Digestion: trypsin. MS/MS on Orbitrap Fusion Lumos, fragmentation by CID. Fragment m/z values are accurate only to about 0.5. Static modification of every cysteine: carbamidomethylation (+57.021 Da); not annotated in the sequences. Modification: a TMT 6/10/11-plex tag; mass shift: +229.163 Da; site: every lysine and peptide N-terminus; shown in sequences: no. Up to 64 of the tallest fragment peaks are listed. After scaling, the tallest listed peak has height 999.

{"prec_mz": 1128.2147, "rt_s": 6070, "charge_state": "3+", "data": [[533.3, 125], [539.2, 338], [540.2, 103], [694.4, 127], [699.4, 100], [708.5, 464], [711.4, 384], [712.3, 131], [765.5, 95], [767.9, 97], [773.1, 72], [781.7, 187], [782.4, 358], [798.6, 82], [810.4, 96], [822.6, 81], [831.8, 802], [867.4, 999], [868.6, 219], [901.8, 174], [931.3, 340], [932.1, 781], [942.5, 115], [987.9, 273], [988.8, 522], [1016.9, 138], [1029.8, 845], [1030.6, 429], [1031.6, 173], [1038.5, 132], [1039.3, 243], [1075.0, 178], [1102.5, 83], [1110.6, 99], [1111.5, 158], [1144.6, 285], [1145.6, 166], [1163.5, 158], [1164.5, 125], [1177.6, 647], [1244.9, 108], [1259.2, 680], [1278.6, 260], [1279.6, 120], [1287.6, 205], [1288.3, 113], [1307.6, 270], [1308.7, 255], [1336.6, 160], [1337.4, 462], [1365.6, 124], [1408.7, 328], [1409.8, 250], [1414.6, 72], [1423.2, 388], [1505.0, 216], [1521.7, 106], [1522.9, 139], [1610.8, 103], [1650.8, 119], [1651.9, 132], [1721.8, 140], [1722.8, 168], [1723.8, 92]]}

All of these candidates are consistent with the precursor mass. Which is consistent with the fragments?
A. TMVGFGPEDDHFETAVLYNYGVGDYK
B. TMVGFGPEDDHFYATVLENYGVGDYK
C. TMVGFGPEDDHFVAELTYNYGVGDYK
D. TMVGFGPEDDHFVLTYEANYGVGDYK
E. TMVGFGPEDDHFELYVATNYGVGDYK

TMVGFGPEDDHFVAELTYNYGVGDYK, option C.

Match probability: 99%
Interpreted peaks: a3 at 533.3, y2 at 539.2, y2 13C at 540.2, y4-NH3 at 694.4, b11++ at 708.5, y4 at 711.4, y4 13C at 712.3, b5 at 765.5, y5 at 810.4, b13++ at 831.8, y6 at 867.4, y6 13C at 868.6, b15++ at 931.3, b16++ at 987.9, b17-H2O++ at 1029.8, b17++ at 1038.5, y17++ at 1110.6, y8 at 1144.6, b9 at 1163.5, b9 13C at 1164.5, b10 at 1278.6, b10 13C at 1279.6, b21++ at 1287.6, y9 at 1307.6, y9 13C at 1308.7, b22++ at 1336.6, y10 at 1408.7, y10 13C at 1409.8, b24-NH3++ at 1414.6, y11 at 1521.7, y12 at 1650.8, y12 13C at 1651.9, y13 at 1721.8, y13 13C at 1722.8